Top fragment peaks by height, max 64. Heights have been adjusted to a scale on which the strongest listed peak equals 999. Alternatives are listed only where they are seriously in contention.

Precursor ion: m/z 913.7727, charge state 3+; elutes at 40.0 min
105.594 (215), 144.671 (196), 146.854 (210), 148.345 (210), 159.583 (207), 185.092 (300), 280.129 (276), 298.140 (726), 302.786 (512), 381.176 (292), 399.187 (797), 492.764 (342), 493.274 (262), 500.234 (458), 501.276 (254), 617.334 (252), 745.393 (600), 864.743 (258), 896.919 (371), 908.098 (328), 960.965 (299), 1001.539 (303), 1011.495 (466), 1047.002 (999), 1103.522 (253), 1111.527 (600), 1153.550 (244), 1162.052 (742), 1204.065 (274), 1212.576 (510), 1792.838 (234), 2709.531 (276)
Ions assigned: 617.33 [y5], 745.39 [y6 +Q], 1001.54 [y8 +QK], 501.28 [y8++], 1792.84 [y16], 896.92 [y16++], 960.97 [y17++ +K], 1011.50 [y18++ +T], 1047.00 [y19++ +A], 1111.53 [y20++ +E], 1162.05 [y21++ +T], 1212.58 [y22++ +T], 492.76 [y8-NH3++], 1153.55 [y21-NH3++], 1204.07 [y22-NH3++], 298.14 [b3-H2O], 399.19 [b4-H2O], 500.23 [b5-H2O], 908.10 [parent-NH3+++]
Possible sequences:
- [Acetyl]-ATTTTEATKTSSTNGEDQKQSQNLR (prob. 0.90)
Mods: acetylation on the N-terminus
Formula: C108H183N35O48
Monoisotopic mass: 2738.2955 Da
Precursor mass error: +0.3 ppm
Explained intensity: 72%
Backbone bonds with an ion: 10 of 24
Taxon: Arabidopsis thaliana
Measured neutral mass: 2738.296 Da
Stretches of unproven order: A1-T3, T10-D17, Q18-K19, S21-R25

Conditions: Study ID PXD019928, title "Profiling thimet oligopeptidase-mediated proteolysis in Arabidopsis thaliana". Derived from Arabidopsis thaliana. Sample conditions: strain: Col-0; material: leaf (rosette); time: 6 weeks; extract: TCA/acetone extract, SCX peptide enrichment. Cleaved with trypsin. The measurements were made on Q Exactive HF-X.